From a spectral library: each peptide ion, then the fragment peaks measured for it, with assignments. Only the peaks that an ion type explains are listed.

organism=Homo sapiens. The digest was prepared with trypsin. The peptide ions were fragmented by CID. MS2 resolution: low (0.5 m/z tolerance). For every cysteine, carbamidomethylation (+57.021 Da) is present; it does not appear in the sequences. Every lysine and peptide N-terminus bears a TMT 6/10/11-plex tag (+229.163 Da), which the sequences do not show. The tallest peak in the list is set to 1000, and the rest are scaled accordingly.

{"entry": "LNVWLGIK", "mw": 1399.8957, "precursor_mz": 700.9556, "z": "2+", "peaks": [[315.27, 119, "a1"], [343.17, 245, "b1"], [376.18, 876, "y1"], [377.13, 148, "y1 isotope"], [457.24, 597, "b2"], [489.30, 331, "y2"], [528.31, 393, "a3"], [546.31, 845, "y3"], [547.29, 163, "y3 isotope"], [556.24, 625, "b3"], [659.46, 649, "y4"], [692.13, 1000, "parent-H2O^2"], [742.38, 460, "b4"], [845.37, 823, "y5"], [855.27, 735, "b5"], [944.43, 186, "y6"], [1025.73, 507, "b7"], [1058.68, 583, "y7"]]}
Estimated probability: 99%

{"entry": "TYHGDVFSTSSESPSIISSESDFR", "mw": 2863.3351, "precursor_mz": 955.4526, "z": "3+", "peaks": [[322.19, 75, "y2"], [402.40, 135, "b5^2"], [451.95, 140, "b6^2"], [524.19, 48, "y4"], [525.49, 156, "b7^2"], [619.45, 142, "b9^2 or y11^2"], [631.22, 54, "b3"], [653.92, 207, "y12-H2O^2 or b10-H2O^2"], [662.95, 141, "y12^2 or b10^2"], [688.32, 102, "b4"], [706.51, 47, "b11^2"], [740.28, 120, "y6"], [771.12, 464, "y14^2 or b12^2"], [803.18, 64, "b5"], [814.67, 1000, "y15^2 or b13^2"], [827.27, 436, "y7"], [828.30, 156, "y7 isotope"], [854.00, 47, "b14-H2O^2"], [863.01, 51, "b14^2"], [902.34, 97, "b6"], [903.43, 64, "b6 isotope"], [906.71, 186, "b15^2"], [940.32, 316, "y8"], [941.32, 154, "y8 isotope"], [963.39, 71, "b16^2"], [1019.93, 442, "b17^2"], [1049.35, 95, "b7"], [1050.47, 72, "b7 isotope"], [1053.43, 61, "y9"], [1063.44, 119, "b18^2"], [1140.35, 48, "y10"], [1237.59, 438, "y11 or b9"], [1324.54, 232, "y12 or b10"], [1453.71, 52, "y13"], [1540.74, 85, "y14 or b12"]]}
Estimated probability: 99%

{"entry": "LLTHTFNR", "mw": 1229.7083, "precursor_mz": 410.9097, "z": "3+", "peaks": [[337.71, 41, "y5^2"], [347.84, 67, "b4^2"], [404.98, 1000, "parent-H2O^3"], [456.52, 33, "b2"], [537.48, 195, "y4"], [557.29, 87, "b3"], [558.28, 15, "b3 isotope"]]}
Estimated probability: 99%